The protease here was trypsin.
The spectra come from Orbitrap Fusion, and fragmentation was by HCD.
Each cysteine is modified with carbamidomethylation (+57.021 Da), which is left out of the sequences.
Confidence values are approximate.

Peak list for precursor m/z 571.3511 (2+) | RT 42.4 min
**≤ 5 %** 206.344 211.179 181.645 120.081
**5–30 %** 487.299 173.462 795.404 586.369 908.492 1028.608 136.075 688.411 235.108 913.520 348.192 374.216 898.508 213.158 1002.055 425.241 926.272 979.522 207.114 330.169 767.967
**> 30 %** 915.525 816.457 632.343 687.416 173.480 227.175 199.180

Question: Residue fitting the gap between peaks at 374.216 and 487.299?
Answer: The gap comes to 113.083. The residue that fits is leucine or isoleucine (L/I), residue mass 113.084.

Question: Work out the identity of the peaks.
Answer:
y3: 374.216
y4: 487.299
y5: 586.369
y6: 687.416
y7: 816.457
y8: 915.525
y9: 1028.608
b2: 227.175
y8-NH3: 898.508
a2: 199.180
internal-LV: 213.158

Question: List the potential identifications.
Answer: {"ILVETVLAQR": 0.99}

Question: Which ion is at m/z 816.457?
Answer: At m/z 816.457: y7, corresponding to the last 7 residues (ETVLAQR), charge 1+.

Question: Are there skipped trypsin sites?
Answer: None were missed.

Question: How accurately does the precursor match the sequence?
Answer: From the calculated m/z, 571.3506, an error of +0.9 ppm follows.